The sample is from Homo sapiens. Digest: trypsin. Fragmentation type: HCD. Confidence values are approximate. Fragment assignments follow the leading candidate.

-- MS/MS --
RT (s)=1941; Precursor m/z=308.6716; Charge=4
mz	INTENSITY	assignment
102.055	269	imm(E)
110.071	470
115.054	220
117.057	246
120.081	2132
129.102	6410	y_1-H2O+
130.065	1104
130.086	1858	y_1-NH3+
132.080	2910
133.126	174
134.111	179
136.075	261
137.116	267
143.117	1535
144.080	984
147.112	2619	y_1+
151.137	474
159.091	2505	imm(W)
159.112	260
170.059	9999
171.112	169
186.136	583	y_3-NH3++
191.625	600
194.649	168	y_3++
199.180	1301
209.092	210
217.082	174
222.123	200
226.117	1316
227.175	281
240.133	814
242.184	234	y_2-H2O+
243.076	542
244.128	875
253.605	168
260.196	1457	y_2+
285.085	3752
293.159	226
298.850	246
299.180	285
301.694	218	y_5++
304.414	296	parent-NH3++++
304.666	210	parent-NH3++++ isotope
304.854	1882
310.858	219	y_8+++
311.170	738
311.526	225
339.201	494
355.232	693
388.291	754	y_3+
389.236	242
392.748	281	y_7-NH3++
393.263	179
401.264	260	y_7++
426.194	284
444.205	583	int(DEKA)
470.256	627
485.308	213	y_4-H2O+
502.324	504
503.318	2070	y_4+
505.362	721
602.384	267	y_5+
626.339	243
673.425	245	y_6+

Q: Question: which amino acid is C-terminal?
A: K (lysine).

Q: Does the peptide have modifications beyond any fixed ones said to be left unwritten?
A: Negative.

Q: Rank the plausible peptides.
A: WDEKAVDKLK
Probability: 0.99

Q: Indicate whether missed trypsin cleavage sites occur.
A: Yes; the enzyme missed 2, after K4 and K8.